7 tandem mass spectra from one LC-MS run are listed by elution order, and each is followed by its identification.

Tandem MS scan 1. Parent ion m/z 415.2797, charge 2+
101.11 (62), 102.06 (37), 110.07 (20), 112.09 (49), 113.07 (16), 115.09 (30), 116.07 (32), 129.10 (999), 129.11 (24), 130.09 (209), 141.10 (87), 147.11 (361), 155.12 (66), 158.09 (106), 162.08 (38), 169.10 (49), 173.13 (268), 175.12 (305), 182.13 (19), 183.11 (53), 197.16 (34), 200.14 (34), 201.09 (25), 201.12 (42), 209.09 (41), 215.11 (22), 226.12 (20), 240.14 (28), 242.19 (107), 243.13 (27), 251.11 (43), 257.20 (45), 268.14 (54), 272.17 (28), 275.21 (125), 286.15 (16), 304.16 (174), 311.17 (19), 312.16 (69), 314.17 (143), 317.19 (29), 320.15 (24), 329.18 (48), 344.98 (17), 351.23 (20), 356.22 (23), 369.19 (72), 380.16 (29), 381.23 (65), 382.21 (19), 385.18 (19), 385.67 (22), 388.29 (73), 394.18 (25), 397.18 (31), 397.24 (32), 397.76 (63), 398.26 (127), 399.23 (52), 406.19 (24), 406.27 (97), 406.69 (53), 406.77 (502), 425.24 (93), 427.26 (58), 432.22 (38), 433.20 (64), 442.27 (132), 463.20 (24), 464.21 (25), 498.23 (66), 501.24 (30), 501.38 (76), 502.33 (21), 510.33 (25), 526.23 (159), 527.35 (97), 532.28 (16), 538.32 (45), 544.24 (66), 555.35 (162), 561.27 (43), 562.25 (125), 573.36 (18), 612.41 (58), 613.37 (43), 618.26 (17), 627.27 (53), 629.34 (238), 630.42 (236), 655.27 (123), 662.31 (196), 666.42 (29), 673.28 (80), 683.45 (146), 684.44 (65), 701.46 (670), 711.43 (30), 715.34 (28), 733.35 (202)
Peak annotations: 147.11 y1 +K, 275.21 y2 +K, 388.29 y3 +L, 501.38 y4 +I, 630.42 y5 +E, 701.46 y6 +A, 351.23 y6(2+), 200.14 b2 +KA, 329.18 b3 +E, 442.27 b4 +I, 555.35 b5 +L, 683.45 b6 +K, 129.10 y1-18, 130.09 y1-17, 257.20 y2-18, 612.41 y5-18, 182.13 b2-18, 183.11 b2-17, 311.17 b3-18, 312.16 b3-17, 425.24 b4-17, 538.32 b5-17, 666.42 b6-17, 101.11 a1, 527.35 a5, 406.27 precursor-18(2+), 406.77 precursor-17(2+), 314.17 AEI internal, 356.22 EIL internal, 427.26 AEIL internal, 102.06 immonium E
Candidates, best first:
1. KAEILKK (confidence 0.99)
Modifications: none
Precursor error: +1.9 ppm
Explained intensity: 53%

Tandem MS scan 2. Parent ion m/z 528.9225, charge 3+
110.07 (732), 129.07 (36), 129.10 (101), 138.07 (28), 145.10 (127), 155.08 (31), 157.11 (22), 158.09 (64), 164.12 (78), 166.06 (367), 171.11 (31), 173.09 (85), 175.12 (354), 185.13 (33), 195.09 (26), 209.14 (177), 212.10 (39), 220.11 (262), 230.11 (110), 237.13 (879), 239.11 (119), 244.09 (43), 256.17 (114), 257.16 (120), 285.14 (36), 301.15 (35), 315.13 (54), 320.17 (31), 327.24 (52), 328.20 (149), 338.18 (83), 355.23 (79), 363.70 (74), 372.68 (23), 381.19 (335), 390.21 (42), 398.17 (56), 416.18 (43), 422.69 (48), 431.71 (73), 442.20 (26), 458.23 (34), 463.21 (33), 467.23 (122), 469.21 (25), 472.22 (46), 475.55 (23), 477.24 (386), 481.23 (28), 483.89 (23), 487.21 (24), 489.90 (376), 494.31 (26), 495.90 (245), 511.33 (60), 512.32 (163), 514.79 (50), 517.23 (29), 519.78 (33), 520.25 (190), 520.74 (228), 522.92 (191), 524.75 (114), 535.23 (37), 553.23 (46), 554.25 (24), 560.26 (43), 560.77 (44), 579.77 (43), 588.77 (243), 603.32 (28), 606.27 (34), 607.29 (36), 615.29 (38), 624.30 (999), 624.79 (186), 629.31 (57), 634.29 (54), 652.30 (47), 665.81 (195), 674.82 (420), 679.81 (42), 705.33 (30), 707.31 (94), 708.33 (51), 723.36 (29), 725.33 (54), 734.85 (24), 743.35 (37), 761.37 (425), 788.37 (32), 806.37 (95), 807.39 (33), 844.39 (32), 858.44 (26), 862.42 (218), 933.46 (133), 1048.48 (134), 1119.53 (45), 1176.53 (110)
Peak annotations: 175.12 y1 +R, 390.21 y3 +NT, 477.24 y4 +S, 624.30 y5 +F, 761.37 y6 +H, 381.19 y6(2+), 862.42 y7 +T, 431.71 y7(2+), 933.46 y8 +A, 467.23 y8(2+), 1048.48 y9 +D, 524.75 y9(2+), 1119.53 y10 +A, 560.26 y10(2+), 1176.53 y11 +G, 588.77 y11(2+), 674.82 y13(2+) +TA, 743.35 y14(2+) +H, 495.90 y14(3+), 237.13 b2 +VH, 338.18 b3 +T, 652.30 b7, 481.23 b10(2+) +ATH, 157.11 y1-18, 158.09 y1-17, 607.29 y5-17, 458.23 y8-18(2+), 579.77 y11-18(2+), 615.29 y12-18(2+), 665.81 y13-18(2+), 320.17 b3-18, 634.29 b7-18, 705.33 b8-18, 806.37 b9-18, 472.22 b10-18(2+), 209.14 a2, 522.92 precursor-18(3+), 129.07 AG internal, 145.10 TA-28 internal, 155.08 TA-18 internal, 173.09 TA internal, 212.10 TAG-18 internal, 230.11 TAG internal, 239.11 HT internal, 244.09 GAD internal, 285.14 HF internal, 301.15 TAGA internal, 315.13 AGAD internal, 110.07 immonium H, 560.77 y10(2+)+i
Candidates, best first:
1. VHTAGADATHFSNTR (confidence 0.99)
Modifications: none
Precursor error: +1.0 ppm
Explained intensity: 68%

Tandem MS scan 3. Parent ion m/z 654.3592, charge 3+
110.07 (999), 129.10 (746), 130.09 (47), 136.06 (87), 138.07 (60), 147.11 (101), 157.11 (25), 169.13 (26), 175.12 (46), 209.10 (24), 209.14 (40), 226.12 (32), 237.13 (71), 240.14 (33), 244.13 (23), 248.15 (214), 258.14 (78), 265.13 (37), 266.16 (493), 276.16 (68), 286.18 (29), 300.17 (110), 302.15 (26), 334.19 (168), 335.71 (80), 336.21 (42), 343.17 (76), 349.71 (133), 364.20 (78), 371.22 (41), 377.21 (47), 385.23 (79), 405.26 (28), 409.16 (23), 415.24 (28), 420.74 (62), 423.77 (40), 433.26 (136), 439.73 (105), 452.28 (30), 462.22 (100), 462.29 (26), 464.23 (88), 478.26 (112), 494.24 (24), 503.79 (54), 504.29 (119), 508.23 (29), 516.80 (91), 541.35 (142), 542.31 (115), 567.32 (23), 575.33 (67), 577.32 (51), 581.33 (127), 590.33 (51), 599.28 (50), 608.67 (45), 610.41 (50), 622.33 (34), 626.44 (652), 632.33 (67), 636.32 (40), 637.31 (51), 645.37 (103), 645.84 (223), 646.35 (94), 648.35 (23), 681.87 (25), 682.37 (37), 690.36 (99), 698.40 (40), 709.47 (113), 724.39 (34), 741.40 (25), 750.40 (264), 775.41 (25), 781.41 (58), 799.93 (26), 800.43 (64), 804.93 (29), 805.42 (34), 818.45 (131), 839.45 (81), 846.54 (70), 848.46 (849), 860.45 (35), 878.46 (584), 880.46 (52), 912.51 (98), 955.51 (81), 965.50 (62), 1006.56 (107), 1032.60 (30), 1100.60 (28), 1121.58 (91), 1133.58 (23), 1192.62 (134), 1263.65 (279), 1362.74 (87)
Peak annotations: 147.11 y1 +K, 276.16 y2 +E, 377.21 y3 +T, 464.23 y4 +S, 577.32 y5 +L, 724.39 y6 +F, 781.41 y7 +G, 878.46 y8 +P, 439.73 y8(2+), 1006.56 y9 +K, 503.79 y9(2+), 1121.58 y10 +D, 1192.62 y11 +A, 1263.65 y12 +A, 632.33 y12(2+), 1362.74 y13 +V, 681.87 y13(2+), 750.40 y14(2+) +H, 799.93 y15(2+) +V, 848.46 y16(2+) +P, 912.51 y17(2+) +K, 608.67 y17(3+), 266.16 b2 +HK, 462.29 b4 +PV, 300.17 b5(2+) +H, 698.40 b6 +V, 349.71 b6(2+), 385.23 b7(2+) +A, 420.74 b8(2+) +A, 955.51 b9 +D, 478.26 b9(2+), 542.31 b10(2+) +K, 129.10 y1-18, 130.09 y1-17, 258.14 y2-18, 860.45 y8-18, 741.40 y14-18(2+), 839.45 y16-18(2+), 248.15 b2-18, 581.33 b5-18, 648.35 precursor-18(3+), 209.14 VH-28 internal, 237.13 VH internal, 244.13 DK internal, 302.15 PGF internal, 334.19 PVH internal, 415.24 PGFL internal, 433.26 PVHV internal, 504.29 PVHVA internal, 575.33 PVHVAA internal, 110.07 immonium H, 682.37 y13(2+)+i
Candidates, best first:
1. HKPVHVAADKPGFLSTEK (confidence 0.99)
Modifications: none
Precursor error: +1.4 ppm
Explained intensity: 69%

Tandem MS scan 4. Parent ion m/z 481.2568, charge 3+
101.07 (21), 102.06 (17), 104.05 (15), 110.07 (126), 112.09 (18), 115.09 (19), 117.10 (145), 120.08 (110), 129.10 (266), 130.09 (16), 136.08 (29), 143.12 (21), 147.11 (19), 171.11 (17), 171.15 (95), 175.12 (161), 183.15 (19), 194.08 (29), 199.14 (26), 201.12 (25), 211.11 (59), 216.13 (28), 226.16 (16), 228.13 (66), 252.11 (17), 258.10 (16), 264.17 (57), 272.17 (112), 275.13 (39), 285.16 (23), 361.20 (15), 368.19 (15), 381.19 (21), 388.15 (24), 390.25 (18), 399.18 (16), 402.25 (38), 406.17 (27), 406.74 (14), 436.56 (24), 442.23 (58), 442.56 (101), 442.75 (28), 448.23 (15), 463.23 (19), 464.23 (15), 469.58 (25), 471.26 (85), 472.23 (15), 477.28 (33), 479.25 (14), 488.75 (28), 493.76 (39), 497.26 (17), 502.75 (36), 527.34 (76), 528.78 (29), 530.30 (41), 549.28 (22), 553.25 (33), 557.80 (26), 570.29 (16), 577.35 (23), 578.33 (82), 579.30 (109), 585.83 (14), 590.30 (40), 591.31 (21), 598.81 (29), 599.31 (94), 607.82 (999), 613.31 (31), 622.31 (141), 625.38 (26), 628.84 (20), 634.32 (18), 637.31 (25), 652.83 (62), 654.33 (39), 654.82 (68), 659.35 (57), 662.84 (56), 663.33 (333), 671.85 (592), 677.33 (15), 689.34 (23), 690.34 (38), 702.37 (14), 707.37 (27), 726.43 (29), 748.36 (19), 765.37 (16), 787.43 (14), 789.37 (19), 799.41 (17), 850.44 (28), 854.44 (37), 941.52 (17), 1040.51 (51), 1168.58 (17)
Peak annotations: 175.12 y1 +R, 390.25 y3 +SK, 477.28 y4 +S, 707.37 y6 +ET, 854.44 y7 +F, 579.30 y9(2+) +FR, 607.82 y10(2+) +G, 671.85 y11(2+) +Q, 448.23 y11(3+), 228.13 b2 +VQ, 285.16 b3 +G, 634.32 b11(2+), 690.34 y6-17, 497.26 y8-17(2+), 598.81 y10-18(2+), 599.31 y10-17(2+), 662.84 y11-18(2+), 663.33 y11-17(2+), 211.11 b2-17, 361.20 GFR internal, 101.07 immonium Q, 102.06 immonium E, 112.09 immonium R-17, 120.08 immonium F
Candidates, best first:
1. VQGFRFETSSKR (confidence 0.99)
Modifications: none
Precursor error: +0.8 ppm
Explained intensity: 50%
Probably co-isolated: SKTGDAHLGHVFTDGPKEQGGLR [z=5] - 216.13 b2, 402.25 y4, 530.30 y5, 659.35 y6, 941.52 y9

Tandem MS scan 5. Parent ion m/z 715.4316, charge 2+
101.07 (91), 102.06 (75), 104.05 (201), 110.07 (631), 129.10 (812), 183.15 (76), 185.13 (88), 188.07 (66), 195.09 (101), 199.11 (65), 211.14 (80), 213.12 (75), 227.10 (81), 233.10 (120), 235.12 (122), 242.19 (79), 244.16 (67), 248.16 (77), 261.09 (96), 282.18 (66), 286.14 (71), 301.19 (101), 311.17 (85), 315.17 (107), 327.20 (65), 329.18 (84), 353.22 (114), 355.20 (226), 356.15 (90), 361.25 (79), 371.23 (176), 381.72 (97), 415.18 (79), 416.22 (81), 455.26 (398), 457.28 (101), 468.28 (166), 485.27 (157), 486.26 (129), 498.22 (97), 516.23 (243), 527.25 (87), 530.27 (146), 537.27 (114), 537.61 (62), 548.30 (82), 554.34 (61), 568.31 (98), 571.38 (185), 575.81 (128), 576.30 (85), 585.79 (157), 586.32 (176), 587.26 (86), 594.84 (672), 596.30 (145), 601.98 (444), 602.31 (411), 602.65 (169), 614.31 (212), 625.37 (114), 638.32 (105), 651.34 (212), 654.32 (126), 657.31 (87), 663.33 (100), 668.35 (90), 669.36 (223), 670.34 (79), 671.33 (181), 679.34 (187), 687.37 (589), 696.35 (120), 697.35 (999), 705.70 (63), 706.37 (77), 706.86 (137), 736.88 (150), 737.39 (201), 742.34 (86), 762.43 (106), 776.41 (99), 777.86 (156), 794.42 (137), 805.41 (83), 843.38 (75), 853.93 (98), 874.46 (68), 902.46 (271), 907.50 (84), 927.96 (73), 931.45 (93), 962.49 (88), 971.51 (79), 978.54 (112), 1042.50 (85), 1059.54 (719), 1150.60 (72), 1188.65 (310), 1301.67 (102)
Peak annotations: 737.39 y6, 794.42 y7 +G, 907.50 y8 +L, 978.54 y9 +A, 594.84 y11(2+) +PL, 242.19 b2 +KI, 776.41 y7-18
Candidates, best first:
1. KIPLALGKDVYGR (confidence 0.90)
Modifications: none
Precursor error: +2.4 ppm
Explained intensity: 9%
Probably co-isolated: KLEPWIDNMRK [z=2] - 371.23 b3, 468.28 b4, 548.30 y4, 663.33 y5, 962.49 y7, 1059.54 y8, 1301.67 y10

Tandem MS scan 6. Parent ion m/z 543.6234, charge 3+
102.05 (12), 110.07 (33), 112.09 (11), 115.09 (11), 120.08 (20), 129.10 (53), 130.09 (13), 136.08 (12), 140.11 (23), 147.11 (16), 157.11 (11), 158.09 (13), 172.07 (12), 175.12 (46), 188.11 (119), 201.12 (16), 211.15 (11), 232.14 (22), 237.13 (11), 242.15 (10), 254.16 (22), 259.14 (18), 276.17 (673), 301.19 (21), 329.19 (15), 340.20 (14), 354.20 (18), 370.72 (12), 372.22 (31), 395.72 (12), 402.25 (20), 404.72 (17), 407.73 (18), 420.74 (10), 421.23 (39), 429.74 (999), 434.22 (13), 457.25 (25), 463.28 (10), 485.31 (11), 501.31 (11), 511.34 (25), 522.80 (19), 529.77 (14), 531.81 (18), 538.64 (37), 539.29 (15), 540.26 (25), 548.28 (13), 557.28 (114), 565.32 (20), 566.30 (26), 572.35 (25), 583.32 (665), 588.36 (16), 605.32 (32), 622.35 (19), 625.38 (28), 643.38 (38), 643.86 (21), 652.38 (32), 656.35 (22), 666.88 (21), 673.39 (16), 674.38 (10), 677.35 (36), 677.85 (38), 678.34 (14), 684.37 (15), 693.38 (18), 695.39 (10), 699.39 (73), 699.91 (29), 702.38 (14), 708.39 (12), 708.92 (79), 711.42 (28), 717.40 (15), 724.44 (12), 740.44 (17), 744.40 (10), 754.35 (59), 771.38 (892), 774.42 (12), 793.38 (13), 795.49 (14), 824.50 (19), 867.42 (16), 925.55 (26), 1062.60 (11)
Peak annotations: 175.12 y1 +R, 276.17 y2 +T, 605.32 y5 +LTD, 429.74 y7(2+) +PR, 557.28 b4, 656.35 b5 +V, 771.38 b6 +D, 677.35 b11(2+), 157.11 y1-18, 158.09 y1-17, 259.14 y2-17, 744.40 y6-17, 420.74 y7-18(2+), 421.23 y7-17(2+), 678.34 y11-18(2+), 120.08 b2-17(2+), 540.26 b4-17, 754.35 b6-17, 254.16 PR internal, 583.32 PRLTD internal, 684.37 PRLTDT internal, 112.09 immonium R-17, 677.85 b11(2+)+i
Candidates, best first:
1. RVWDVDPRLTDTR (confidence 0.99)
Modifications: none
Precursor error: +3.3 ppm
Explained intensity: 72%

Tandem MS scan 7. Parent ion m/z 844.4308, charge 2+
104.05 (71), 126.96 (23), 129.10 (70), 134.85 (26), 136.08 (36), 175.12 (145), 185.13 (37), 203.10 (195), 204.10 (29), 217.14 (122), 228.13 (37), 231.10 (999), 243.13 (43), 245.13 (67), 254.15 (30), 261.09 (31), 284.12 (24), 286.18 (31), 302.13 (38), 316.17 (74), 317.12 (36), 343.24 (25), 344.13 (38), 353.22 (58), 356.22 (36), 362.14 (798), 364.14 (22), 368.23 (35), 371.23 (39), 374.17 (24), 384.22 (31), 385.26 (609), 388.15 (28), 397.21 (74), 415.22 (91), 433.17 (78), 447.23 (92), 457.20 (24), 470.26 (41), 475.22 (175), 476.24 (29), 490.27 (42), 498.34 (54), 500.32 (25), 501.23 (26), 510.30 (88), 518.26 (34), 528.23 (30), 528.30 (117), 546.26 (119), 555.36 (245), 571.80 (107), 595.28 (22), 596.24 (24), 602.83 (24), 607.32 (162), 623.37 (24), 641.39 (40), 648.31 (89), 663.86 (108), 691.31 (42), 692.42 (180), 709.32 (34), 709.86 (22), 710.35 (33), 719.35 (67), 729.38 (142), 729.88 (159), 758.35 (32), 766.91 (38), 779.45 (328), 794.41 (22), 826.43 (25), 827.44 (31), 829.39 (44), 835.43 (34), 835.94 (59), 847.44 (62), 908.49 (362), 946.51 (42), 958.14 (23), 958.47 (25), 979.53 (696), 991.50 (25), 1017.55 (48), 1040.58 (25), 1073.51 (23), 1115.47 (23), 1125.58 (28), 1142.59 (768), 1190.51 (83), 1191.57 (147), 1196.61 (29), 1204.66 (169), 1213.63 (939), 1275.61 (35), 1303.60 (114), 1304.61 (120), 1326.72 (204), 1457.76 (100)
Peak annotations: 175.12 y1 +R, 385.26 y3 +PI, 498.34 y4 +I, 555.36 y5 +G, 692.42 y6 +H, 779.45 y7 +S, 908.49 y8 +E, 979.53 y9 +A, 490.27 y9(2+), 1142.59 y10 +Y, 571.80 y10(2+), 1213.63 y11 +A, 607.32 y11(2+), 1326.72 y12 +I, 663.86 y12(2+), 1457.76 y13 +M, 729.38 y13(2+), 231.10 b2 +TE, 362.14 b3 +M, 475.22 b4 +I, 546.26 b5 +A, 709.32 b6 +Y, 1190.51 b11, 1303.60 b12 +I, 368.23 y3-17, 1125.58 y10-17, 1196.61 y11-17, 344.13 b3-18, 691.31 b6-18, 203.10 a2, 447.23 a4, 518.26 a5, 1275.61 a12, 185.13 IA internal, 217.14 MI-28 internal, 245.13 MI internal, 261.09 EM internal, 316.17 MIA internal, 374.17 EMI internal, 104.05 immonium M, 136.08 immonium Y, 729.88 y13(2+)+i, 1304.61 b12+i
Candidates, best first:
1. TEMIAYAESHGIPIR (confidence 0.99)
Modifications: none
Precursor error: +4.2 ppm
Explained intensity: 78%

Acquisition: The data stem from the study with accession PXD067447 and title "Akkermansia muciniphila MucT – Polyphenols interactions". The sample material stems from Akkermansia muciniphila ATCC BAA-835. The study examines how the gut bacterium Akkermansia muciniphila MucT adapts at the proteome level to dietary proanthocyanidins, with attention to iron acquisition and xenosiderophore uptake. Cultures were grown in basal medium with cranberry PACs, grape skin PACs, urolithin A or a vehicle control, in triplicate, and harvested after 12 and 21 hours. Recorded for this sample: strain: MucT (ATCC BAA-835); material: cells; medium: basal medium; treatment: vehicle control; time: 12 h. Peptides were generated by digestion with trypsin. The spectra come from Orbitrap Exploris 480, and fragmentation was by HCD.